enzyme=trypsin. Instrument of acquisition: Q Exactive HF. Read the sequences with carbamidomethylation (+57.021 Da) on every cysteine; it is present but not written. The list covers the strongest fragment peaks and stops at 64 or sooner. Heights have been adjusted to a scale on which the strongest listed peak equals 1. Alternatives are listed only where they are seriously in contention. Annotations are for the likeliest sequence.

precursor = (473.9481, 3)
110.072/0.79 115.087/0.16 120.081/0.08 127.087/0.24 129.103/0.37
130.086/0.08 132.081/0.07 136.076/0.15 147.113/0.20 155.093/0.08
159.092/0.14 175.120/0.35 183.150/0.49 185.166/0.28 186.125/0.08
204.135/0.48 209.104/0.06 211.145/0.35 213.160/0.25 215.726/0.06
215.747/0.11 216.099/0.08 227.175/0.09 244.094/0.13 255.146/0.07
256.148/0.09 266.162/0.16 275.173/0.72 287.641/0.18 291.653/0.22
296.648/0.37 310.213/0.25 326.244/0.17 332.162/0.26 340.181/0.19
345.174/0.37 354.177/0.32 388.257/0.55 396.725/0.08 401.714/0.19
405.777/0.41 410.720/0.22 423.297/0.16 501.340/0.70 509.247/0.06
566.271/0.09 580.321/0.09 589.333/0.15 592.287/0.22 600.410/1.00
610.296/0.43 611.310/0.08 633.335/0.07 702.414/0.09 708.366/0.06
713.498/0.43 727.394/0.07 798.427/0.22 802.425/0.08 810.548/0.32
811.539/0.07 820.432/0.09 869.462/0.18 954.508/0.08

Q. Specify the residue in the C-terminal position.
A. Lysine, symbol K.

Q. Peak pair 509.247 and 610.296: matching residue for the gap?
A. With a residue mass of 101.048, threonine (T) matches the gap of 101.049.

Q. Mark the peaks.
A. 110.072 = imm(H), 129.103 = y1-H2O, 130.086 = y1-NH3, 147.113 = y1, 183.150 = PL-CO internal, 185.166 = LV-CO internal, 186.125 = y2-H2O, 204.135 = y2, 211.145 = PL internal, 213.160 = LV internal, 227.175 = II internal, 244.094 = ADG internal, 266.162 = b2, 275.173 = y3, 296.648 = b6-H2O(2+), 310.213 = PLV internal, 326.244 = LVI internal, 345.174 = b7-H2O(2+), 354.177 = b7(2+), 388.257 = y4, 401.714 = b8-H2O(2+), 405.777 = y8(2+), 410.720 = b8(2+), 423.297 = PLVI internal, 501.340 = y5, 509.247 = b5, 592.287 = b6-H2O, 600.410 = y6, 610.296 = b6, 713.498 = y7, 802.425 = b8-H2O, 810.548 = y8, 820.432 = b8

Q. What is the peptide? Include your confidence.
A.
1. HKADGTPLVIIAGK: very high

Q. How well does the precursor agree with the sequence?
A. Using the theoretical m/z of 473.9488, one obtains an error of -1.5 ppm.

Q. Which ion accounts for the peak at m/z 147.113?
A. m/z 147.113 = y1; the last residue (K), charge 1+.